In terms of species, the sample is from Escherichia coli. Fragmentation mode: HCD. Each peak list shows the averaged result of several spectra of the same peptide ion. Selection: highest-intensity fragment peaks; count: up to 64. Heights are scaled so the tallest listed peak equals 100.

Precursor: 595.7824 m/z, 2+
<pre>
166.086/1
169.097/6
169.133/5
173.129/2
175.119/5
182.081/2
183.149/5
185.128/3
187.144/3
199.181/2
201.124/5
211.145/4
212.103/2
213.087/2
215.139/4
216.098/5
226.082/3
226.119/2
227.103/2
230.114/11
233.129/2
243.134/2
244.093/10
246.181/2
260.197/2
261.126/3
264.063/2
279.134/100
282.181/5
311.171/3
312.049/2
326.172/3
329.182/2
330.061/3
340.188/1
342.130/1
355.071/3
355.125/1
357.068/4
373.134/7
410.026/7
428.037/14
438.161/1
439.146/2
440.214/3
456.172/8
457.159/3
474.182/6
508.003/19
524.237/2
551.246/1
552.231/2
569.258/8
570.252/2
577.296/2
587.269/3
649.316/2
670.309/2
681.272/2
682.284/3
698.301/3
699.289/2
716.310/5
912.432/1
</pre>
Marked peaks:
y1 +Y 182.081
y2 +P 279.134
b2 +NE 244.093
b3 +E 373.134
b4 +T 474.182
b5 +L 587.269
b6 +E 716.310
b8 +PV 912.432
y2-H2O 261.126
b2-H2O 226.082
b3-H2O 355.125
b4-H2O 456.172
b4-NH3 457.159
b5-H2O 569.258
b6-H2O 698.301
b6-NH3 699.289
a2 216.098
internal-TL-CO 187.144
internal-TL 215.139
internal-EP 227.103
internal-LE 243.134
internal-EPV 326.172
internal-LEP 340.188
b5-H2O M+1 570.252
Leading candidate: NEETLEPVPY
Estimated confidence: confident
Also possible: none
Cleavages seen: 7 of 9; Protein's organism: Escherichia coli